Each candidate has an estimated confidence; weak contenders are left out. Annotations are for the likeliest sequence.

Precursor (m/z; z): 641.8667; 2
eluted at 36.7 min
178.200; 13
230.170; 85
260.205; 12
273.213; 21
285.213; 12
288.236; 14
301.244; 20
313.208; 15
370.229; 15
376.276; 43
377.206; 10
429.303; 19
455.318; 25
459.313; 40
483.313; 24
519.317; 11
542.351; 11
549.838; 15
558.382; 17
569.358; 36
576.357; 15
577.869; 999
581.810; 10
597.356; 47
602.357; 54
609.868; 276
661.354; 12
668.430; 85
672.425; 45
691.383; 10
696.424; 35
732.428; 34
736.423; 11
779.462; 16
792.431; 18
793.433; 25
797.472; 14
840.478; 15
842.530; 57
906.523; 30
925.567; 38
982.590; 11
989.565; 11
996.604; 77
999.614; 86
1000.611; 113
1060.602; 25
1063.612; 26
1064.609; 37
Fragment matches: 376.276: y1 | 736.423: y4 | 906.523: y6 | 377.206: b1 | 661.354: b4 | 459.313: y2-CH4SO | 558.382: y3-CH4SO | 672.425: y4-CH4SO | 842.530: y6-CH4SO | 370.229: b2-CH4SO | 483.313: b3-CH4SO | 597.356: b4-CH4SO | 696.424: b5-CH4SO | 519.317: a3 | 609.868: precursor-CH4SO++ | 230.170: cleaved tag
Potential peptides:
#1 [+229.1629]-M[+15.9949]GINVM[+15.9949]K[+229.1629] (confidence 90%)
Modifications: a TMT 6/10/11-plex tag on the N-terminus, oxidation on M1, oxidation on M6 and a TMT 6/10/11-plex tag on K7
Chemical formula: C49[13C]8H101N11[15N]2O15S2
Monoisotopic mass: 1281.7191 Da
Intensity explained: 28%
Bonds covered: 4 of 6
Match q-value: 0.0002
From protein: Fatty acid-binding protein, intestinal (Fabp2, P55050)
Location: 22-28
Taxon: Mus musculus
Neutral mass: 1281.719 Da

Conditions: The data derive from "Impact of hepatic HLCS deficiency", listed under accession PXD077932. The sample was obtained from Mus musculus. Sample conditions: run type: fraction series; material: liver; genotype: Hlcs floxed; time: 24 h fasted; tmt mix: eGFP-injected control and iCre-injected Hlcs liver knockout; fraction: 6. Peptides were generated by digestion with trypsin. Mass spectrometer: Orbitrap Fusion Lumos. Fragmentation method: HCD.